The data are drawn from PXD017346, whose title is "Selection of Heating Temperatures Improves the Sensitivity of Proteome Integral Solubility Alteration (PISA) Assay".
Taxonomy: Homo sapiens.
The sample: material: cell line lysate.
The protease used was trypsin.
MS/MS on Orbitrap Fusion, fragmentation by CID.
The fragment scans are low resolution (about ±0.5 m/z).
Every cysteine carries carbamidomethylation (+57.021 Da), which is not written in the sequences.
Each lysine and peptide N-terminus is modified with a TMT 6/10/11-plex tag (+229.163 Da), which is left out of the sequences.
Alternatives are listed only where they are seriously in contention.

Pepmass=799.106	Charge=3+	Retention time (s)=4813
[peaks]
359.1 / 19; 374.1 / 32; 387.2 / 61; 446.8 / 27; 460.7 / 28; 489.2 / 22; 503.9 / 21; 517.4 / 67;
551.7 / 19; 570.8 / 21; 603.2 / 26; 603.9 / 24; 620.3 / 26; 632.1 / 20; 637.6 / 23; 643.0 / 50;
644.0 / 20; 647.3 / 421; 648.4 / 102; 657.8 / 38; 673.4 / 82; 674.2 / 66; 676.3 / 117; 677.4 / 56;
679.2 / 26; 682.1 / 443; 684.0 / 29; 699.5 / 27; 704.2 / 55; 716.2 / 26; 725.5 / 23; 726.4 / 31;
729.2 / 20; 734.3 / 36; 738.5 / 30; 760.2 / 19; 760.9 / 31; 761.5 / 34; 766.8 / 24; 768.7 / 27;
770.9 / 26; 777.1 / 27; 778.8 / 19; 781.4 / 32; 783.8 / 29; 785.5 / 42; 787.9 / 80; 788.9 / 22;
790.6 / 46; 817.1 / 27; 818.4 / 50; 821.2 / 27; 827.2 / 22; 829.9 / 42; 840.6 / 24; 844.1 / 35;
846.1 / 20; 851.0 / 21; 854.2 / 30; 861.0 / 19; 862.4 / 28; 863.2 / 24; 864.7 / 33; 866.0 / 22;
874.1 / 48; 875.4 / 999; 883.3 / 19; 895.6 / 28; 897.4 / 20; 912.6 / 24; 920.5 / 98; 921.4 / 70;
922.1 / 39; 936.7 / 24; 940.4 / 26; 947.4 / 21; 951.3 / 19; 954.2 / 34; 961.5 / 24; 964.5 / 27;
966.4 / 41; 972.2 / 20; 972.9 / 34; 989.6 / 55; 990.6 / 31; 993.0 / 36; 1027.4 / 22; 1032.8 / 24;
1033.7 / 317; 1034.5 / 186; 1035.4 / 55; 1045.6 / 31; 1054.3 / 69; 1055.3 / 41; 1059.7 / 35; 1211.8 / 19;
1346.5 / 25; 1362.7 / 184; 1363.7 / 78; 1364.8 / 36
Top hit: YIGLPFIPYLDNLPNFNR (0.90)
Calculated monoisotopic mass: 2394.2939 Da
From protein: Eukaryotic peptide chain release factor GTP-binding subunit ERF3A (GSPT1, P15170)
Residues: 279-296
Observed mass: 2394.296 Da
Specificity: one end was not made by the enzyme
Order not shown by the fragments: Y1-L4, P5-F6, P8-L10, D11-L13, P14-R18
Annotation: 647.3 = y5 | 989.6 = y8 +DNL | 1362.7 = y11 +PYL | 682.1 = y11(2+) | 676.3 = b4 | 920.5 = b6 +PF | 1033.7 = b7 +I | 875.4 = b13(2+) | 648.4 = y5 13C | 677.4 = b4 13C | 921.4 = b6 13C | 990.6 = y8 13C | 1034.5 = b7 13C | 1363.7 = y11 13C